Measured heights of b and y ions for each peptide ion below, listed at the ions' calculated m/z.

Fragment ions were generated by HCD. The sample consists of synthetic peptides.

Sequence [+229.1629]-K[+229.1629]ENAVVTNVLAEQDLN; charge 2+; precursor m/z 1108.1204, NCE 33
133.06 5 y1
246.14 4 y2
361.17 2 y3
489.23 5 y4
587.43 5 b1
618.27 2 y5
657.89 76 b8++
689.31 2 y6
707.43 100 b9++
716.47 4 b2
763.97 57 b10++
799.49 34 b11++
802.39 2 y7
830.51 4 b3
864.01 24 b12++
901.55 9 b4
928.04 8 b13++
985.55 37 b14++
1000.62 20 b5
1042.09 4 b15++
1099.69 22 b6
1200.74 6 b7
1314.78 13 b8
1413.85 13 b9
1526.93 8 b10
1597.97 5 b11
1727.01 2 b12

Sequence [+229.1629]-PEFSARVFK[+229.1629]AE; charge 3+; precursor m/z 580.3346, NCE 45
148.06 11 y1
219.10 8 y2
456.27 100 b2
459.26 21 b6++
489.80 3 y6++
525.32 10 y7++
568.83 9 y8++
576.36 51 y3
582.32 2 b8++
603.33 48 b3
642.37 24 y9++
690.37 56 b4
706.89 5 y10++
723.42 56 y4
761.40 25 b5
822.49 30 y5
1049.63 3 y7
1136.66 3 y8
1163.64 4 b8

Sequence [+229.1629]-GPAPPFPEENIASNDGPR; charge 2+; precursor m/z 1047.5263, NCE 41
175.12 16 y1
272.17 4 y2
287.19 37 b1
329.19 100 y3
384.24 15 b2
444.22 2 y4
455.28 44 b3
552.33 4 b4
558.26 2 y5
645.30 3 y6
649.80 1 y12++
716.33 5 y7
796.46 7 b6
820.39 2 y15++
829.42 2 y8
943.46 4 y9
1072.50 3 y10
1201.54 1 y11
1298.60 5 y12
1542.72 2 y14
1639.77 1 y15

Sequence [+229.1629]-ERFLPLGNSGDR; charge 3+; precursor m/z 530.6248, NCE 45
174.09 2 y3++
175.12 100 y1
258.16 100 b2++
290.15 3 y2
331.69 18 b3++
347.17 8 y3
359.21 20 b1
388.24 18 b4++
408.20 2 y8++
434.20 14 y4
436.76 25 b5++
493.31 9 b6++
515.31 12 b2
521.82 18 b7++
548.24 10 y5
578.84 14 b8++
605.26 64 y6
616.33 4 y11++
622.35 2 b9++
650.86 1 b10++
662.38 7 b3
708.38 5 b11++
718.35 37 y7
775.47 8 b4
815.40 56 y8
872.52 1 b5
928.48 8 y9
1042.62 4 b7
1075.55 7 y10
1156.67 1 b8

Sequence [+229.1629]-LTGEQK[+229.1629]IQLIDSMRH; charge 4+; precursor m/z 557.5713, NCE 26
156.08 8 y1
265.63 3 y4++
323.14 3 y5++
379.68 6 y6++
436.23 4 y7++
443.22 2 y3
444.30 1 b2
500.26 3 y8++
501.32 2 b3
530.25 9 y4
556.80 2 y9++
558.34 100 b6++
614.89 28 b7++
630.37 7 b4
645.28 36 y5
678.92 35 b8++
691.40 6 b14+++
735.46 29 b9++
758.36 23 y6
792.00 2 b10++
849.51 2 b11++
871.45 15 y7
999.50 6 y8

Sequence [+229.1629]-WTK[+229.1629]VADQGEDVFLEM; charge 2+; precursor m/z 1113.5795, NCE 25
150.06 2 y1
279.10 3 y2
392.18 2 y3
416.25 6 b1
517.30 2 b2
539.25 6 y4
644.38 4 b7++
672.89 2 b8++
737.41 16 b9++
794.92 74 b10++
844.46 84 b11++
874.56 4 b3
917.99 100 b12++
973.62 6 b4
974.53 74 b13++
1039.05 99 b14++
1044.66 6 b5
1067.47 7 y9
1159.69 23 b6
1287.75 3 b7

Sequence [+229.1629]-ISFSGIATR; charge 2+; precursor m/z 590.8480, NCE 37
175.12 58 y1
276.17 6 y2
343.25 34 b1
347.20 6 y3
430.29 20 b2
460.29 2 y4
517.31 9 y5
577.35 13 b3
604.34 14 y6
664.39 16 b4
721.41 100 b5
751.41 16 y7
834.49 49 b6
838.44 84 y8
905.53 34 b7
1006.58 17 b8

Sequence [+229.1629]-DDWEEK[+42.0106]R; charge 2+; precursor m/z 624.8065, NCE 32
175.12 65 y1
345.22 100 y2
460.22 75 b2
474.27 19 y3
603.31 7 y4
646.30 7 b3
775.35 10 b4
789.39 12 y5
904.42 13 y6

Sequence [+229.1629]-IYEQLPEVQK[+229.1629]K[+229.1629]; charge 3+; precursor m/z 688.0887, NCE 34
343.25 71 b1
367.27 3 y2++
376.28 40 y1
431.30 7 y3++
480.83 24 y4++
506.32 37 b2
545.36 3 y5++
593.88 63 y6++
635.36 71 b3
650.42 16 y7++
714.45 8 y8++
733.53 20 y2
763.42 100 b4
778.97 8 y9++
844.00 7 b10++
860.51 17 y10++
861.59 19 y3
876.50 55 b5
960.66 14 y4
1089.70 9 y5
1102.60 16 b7
1186.76 73 y6
1201.67 6 b8
1299.84 9 y7
1329.73 3 b9